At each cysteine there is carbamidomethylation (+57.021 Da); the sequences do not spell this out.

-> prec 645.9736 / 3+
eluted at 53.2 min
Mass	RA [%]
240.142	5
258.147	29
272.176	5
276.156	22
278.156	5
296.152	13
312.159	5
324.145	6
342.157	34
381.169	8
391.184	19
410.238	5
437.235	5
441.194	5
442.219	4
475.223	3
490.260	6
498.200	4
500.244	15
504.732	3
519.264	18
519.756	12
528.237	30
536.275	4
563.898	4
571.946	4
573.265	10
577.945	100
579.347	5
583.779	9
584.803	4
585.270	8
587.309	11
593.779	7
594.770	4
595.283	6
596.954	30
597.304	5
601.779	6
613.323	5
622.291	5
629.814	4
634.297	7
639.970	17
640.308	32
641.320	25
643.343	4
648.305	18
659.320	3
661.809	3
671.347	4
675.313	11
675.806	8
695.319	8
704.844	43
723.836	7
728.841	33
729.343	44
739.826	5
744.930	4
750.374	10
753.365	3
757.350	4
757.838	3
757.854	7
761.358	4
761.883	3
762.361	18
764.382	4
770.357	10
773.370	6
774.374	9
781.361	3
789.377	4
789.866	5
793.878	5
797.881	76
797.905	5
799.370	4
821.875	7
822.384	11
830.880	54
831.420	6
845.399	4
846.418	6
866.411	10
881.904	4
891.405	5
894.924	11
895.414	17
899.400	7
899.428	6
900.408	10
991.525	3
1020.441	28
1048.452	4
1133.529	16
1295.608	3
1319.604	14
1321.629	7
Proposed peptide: FGHWIEEMRYPVDEK (prob. 0.99)
PTMs: none
Precursor mass error: +0.2 ppm
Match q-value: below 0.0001
Measured neutral mass: 1934.899 Da
Assignments:
y_2-18: 258.147
y_2: 276.156
b_5-18^2+: 312.159
b_3-18: 324.145
b_3: 342.157
internal-GHW: 381.169
y_3: 391.184
b_7-18^2+: 441.194
internal-YPVD: 475.223
y_4: 490.260
a_4: 500.244
y_8^2+: 519.264
b_4: 528.237
y_13^3+: 577.945
y_9^2+: 583.779
b_9-17^2+: 585.270
y_5: 587.309
b_9^2+: 593.779
y_14^3+: 596.954
a_5: 613.323
precursor-18^3+: 639.970
precursor-17^3+: 640.308
b_5: 641.320
y_10^2+: 648.305
b_10^2+: 675.313
y_11^2+: 704.844
b_11^2+: 723.836
y_6: 750.374
b_6: 770.357
b_12^2+: 773.370
y_12-17^2+: 789.377
y_12^2+: 797.881
b_13-18^2+: 821.875
b_13-17^2+: 822.384
b_13^2+: 830.880
y_13^2+: 866.411
y_14^2+: 894.924
b_14^2+: 895.414
b_7: 899.400
y_10: 1295.608

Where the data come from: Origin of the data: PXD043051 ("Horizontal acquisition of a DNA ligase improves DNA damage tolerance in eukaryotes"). Sample organism: Adineta vaga. Sample details: material: whole animal soluble protein extract. Proteins were cut into peptides with trypsin. Mass spectrometer used: timsTOF Pro.